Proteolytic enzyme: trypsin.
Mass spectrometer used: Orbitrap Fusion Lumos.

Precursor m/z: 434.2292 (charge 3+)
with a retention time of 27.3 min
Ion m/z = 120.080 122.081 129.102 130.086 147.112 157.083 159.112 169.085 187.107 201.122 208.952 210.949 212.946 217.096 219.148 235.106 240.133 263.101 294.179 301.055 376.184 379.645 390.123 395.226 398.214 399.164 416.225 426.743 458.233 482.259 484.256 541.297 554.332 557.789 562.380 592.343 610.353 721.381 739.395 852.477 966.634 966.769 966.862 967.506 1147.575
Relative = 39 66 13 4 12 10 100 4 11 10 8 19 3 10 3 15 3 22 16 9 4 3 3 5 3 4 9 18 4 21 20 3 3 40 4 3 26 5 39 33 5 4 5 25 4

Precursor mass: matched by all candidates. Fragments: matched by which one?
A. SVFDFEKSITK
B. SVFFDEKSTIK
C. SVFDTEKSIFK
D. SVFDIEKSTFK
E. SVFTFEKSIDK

D. b and y ion matches: 7 for A, 5 for B, 8 for C, 12 for D and 5 for E.

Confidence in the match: 99%
Explained peaks: 120.080 [imm. F], 129.102 [y1-H2O], 130.086 [y1-NH3], 147.112 [y1], 159.112 [a2], 187.107 [b2], 235.106 [int(FD-CO)], 263.101 [int(FD)], 294.179 [y2], 376.184 [int(FDI)], 395.226 [y3], 426.743 [y7²⁺], 482.259 [y4], 484.256 [y8²⁺], 557.789 [y9²⁺], 592.343 [y5-H2O], 610.353 [y5], 721.381 [y6-H2O], 739.395 [y6], 852.477 [y7], 967.506 [y8]